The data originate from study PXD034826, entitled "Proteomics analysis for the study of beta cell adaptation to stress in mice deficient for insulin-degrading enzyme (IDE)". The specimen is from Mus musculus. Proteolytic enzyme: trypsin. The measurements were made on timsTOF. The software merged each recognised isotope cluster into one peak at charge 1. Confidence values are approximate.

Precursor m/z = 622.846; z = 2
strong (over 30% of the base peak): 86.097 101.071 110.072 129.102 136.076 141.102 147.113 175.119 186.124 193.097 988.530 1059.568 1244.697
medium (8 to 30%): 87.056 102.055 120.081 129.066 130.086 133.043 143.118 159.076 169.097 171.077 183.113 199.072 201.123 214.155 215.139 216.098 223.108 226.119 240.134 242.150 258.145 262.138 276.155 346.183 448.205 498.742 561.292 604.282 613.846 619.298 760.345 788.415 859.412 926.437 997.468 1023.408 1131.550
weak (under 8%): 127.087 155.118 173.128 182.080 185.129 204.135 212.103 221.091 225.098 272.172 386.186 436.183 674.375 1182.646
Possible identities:
1. [+57.0215]-KATVNLLGDEK	0.75
2. K[+57.0215]ATVNLLGDEK	0.10
Organism: Mus musculus
Observed mass: 1243.677 Da
Peak labels under the best match: 86.097 (imm. L/I), 87.056 (imm. N), 102.055 (imm. E), 129.102 (y1-H2O), 130.086 (y1-NH3), 147.113 (y1), 186.124 (b1), 240.134 (b2-NH3), 258.145 (y2-H2O), 276.155 (y2), 448.205 (y4), 561.292 (y5), 613.846 (prec-H2O^2), 674.375 (y6), 788.415 (y7), 988.530 (y9), 1059.568 (y10)